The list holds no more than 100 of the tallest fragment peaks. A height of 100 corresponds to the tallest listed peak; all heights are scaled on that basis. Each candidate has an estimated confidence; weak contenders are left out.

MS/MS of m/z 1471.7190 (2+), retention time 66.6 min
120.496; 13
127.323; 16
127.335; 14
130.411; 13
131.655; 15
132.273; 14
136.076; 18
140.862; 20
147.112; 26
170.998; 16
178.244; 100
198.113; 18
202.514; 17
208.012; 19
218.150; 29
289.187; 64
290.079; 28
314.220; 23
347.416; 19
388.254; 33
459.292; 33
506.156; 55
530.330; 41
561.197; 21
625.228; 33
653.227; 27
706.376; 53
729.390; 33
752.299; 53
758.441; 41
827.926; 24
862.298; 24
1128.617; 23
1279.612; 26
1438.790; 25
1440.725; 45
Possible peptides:
#1 C(+57.02)ETDFVANGKDFIAM(+15.99)VQEILDAAVAAK, 90%
PTMs: carbamidomethylation on C1 and oxidation on M15 | Elemental formula: C128H204N32O43S2 | Precursor mass error: +1.1 ppm | Intensity explained: 45% | Backbone bonds with an ion: 12 of 26 | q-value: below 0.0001 | Protein: Elongation factor Ts (tsf, A0AAD1BI84) | Position in protein: 83-109
Fragment annotation:
147.112: y1
218.150: y2
289.187: y3
388.254: y4
459.292: y5
530.330: y6
758.441: y8
1128.617: y11
290.079: b2
506.156: b4
653.227: b5
752.299: b6
625.228: a5

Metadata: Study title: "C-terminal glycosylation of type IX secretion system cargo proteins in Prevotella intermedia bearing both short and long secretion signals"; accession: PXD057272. The analysed material came from Prevotella intermedia ATCC 25611 = DSM 20706. Sample details: strain: ATCC 25611; medium: brain-heart infusion and tryptic soy broth with hemin, vitamin K and cysteine; time: 24 h growth. Protease: trypsin. Acquisition was done on Orbitrap Fusion Lumos.